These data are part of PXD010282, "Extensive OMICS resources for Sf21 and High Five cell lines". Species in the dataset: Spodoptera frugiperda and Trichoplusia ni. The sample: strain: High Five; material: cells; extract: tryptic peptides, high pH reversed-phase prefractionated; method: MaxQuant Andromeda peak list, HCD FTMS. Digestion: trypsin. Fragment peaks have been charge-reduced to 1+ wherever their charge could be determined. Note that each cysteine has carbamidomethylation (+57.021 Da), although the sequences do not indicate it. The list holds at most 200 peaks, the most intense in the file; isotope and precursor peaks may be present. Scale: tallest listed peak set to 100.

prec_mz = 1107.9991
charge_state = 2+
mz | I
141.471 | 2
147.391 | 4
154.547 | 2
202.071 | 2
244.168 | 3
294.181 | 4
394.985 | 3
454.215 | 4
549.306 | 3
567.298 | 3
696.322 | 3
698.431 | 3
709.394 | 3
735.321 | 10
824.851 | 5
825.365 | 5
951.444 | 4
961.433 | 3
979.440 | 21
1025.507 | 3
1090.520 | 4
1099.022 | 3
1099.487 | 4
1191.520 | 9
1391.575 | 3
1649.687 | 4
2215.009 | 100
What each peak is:
y2 294.181
y3 454.215
y4 567.298
b6 735.321
b8 979.440
b10 1191.520
b12 1391.575
b14 2+ 824.851
b8-H2O 961.433
a8 951.444
parent-NH3 2+ 1099.487
Top candidate: NRPHDDIMPDAEQEICFK (strong)
Elemental formula: C93H143N27O32S2
Calculated mass: 2213.9834 Da
Mass error: +0.1 ppm
Species: Trichoplusia ni
Measured neutral mass: 2213.984 Da